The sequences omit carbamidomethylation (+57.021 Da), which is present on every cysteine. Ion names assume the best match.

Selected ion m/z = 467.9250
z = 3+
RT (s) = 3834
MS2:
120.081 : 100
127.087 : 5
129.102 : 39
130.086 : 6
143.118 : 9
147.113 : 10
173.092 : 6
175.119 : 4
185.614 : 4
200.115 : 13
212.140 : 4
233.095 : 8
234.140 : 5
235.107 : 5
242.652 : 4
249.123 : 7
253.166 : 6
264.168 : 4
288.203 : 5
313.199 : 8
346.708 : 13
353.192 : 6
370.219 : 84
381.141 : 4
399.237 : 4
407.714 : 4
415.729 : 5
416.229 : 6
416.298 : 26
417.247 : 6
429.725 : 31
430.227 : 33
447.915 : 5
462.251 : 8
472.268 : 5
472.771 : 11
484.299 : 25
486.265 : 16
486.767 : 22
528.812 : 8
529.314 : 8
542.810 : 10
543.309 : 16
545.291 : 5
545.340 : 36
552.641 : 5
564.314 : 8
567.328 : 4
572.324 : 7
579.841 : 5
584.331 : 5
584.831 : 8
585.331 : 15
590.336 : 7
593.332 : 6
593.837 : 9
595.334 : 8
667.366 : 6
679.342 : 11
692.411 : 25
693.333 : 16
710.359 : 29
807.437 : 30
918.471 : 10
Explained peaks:
| m/z | ion |
|---|---|
| 120.081 | F immonium |
| 370.219 | b3 |
| 129.102 | y1-18 |
| 545.340 | y4 |
| 807.437 | y6 |
| 710.359 | b6 |
| 416.298 | y3 |
| 692.411 | y5 |
| 693.333 | b6-17 |
| 200.115 | b1 |
| 346.708 | y5^2 |
| 918.471 | y7-17 |
| 147.113 | y1 |
| 313.199 | b2 |
| 462.251 | parent-17^3 |
| 595.334 | b5 |
| 130.086 | y1-17 |
| 353.192 | b3-17 |
| 234.140 | b4^2 |
| 545.291 | y9^2 |
| 185.614 | b3^2 |
| 264.168 | y4-18^2 |
| 399.237 | ELR internal |
Call: [Carbamyl]-RLGPQDFELRK
Confidence in the match: fairly confident, 90%
Theoretical neutral mass: 1400.7524 Da; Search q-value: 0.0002; Protein: Ribosomal protein S6 kinase (LOC113504422, A0A7E5WP50); Position in protein: 68-78; Protein's organism: Trichoplusia ni; Observed mass: 1400.753 Da; Order taken from the database: L9-R10

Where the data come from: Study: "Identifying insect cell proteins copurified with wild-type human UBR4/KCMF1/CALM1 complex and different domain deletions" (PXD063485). Sample species: Trichoplusia ni. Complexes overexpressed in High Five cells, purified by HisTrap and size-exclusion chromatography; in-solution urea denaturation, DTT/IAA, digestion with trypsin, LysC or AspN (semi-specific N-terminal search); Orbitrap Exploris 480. Proteins were digested with trypsin. The spectra come from Orbitrap Exploris 480, and fragmentation was by HCD.